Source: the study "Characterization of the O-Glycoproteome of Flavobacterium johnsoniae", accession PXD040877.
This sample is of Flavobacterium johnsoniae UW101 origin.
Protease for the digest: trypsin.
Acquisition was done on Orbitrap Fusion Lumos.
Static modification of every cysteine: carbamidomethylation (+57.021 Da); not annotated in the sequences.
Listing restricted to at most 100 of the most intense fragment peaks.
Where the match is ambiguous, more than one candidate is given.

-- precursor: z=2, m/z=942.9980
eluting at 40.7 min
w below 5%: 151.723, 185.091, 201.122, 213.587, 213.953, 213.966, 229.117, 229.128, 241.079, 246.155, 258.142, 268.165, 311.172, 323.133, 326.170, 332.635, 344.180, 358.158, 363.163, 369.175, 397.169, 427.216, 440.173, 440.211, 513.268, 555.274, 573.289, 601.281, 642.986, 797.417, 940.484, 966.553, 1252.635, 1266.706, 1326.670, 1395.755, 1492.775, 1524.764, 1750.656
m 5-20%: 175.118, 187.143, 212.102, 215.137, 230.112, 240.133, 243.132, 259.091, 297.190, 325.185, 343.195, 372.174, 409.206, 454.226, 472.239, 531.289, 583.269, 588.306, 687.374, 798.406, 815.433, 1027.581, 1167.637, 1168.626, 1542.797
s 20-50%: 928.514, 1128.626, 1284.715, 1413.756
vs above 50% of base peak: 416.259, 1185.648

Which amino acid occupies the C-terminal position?
It is arginine (R).

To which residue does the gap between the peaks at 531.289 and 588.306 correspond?
A residue mass of 57.021, that of glycine (G), matches the observed gap of 57.017.

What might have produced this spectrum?
GATLEEVGTVLQVGDGIAR
Match probability: 0.99

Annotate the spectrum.
| m/z | ion |
|---|---|
| 175.118 | y1 |
| 246.155 | y2 |
| 416.259 | y4 |
| 531.289 | y5 |
| 588.306 | y6 |
| 687.374 | y7 |
| 815.433 | y8 |
| 928.514 | y9 |
| 1027.581 | y10 |
| 1128.626 | y11 |
| 1185.648 | y12 |
| 1284.715 | y13 |
| 1413.756 | y14 |
| 1542.797 | y15 |
| 230.112 | b3 |
| 343.195 | b4 |
| 472.239 | b5 |
| 601.281 | b6 |
| 229.128 | y2-NH3 |
| 797.417 | y8-H2O |
| 798.406 | y8-NH3 |
| 1167.637 | y12-H2O |
| 1168.626 | y12-NH3 |
| 1266.706 | y13-H2O |
| 1395.755 | y14-H2O |
| 212.102 | b3-H2O |
| 325.185 | b4-H2O |
| 454.226 | b5-H2O |
| 583.269 | b6-H2O |
| 187.143 | int TL-CO |
| 201.122 | int TV |
| 215.137 | int TL |
| 229.117 | int EV |
| 240.133 | int VGT-H2O |
| 241.079 | int EE-H2O |
| 243.132 | int LE |
| 258.142 | int VGT |
| 259.091 | int EE |
| 326.170 | int TLE-H2O |
| 344.180 | int TLE |
| 358.158 | int EEV |
| 372.174 | int LEE |

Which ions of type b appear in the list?
b3, b4, b5 and b6.

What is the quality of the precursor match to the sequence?
The m/z calculates to 943.0049, so the error is -7.3 ppm.

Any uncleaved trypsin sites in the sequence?
None present.

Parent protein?
ATP synthase subunit alpha (atpA, A5FL34), residues 23 to 41.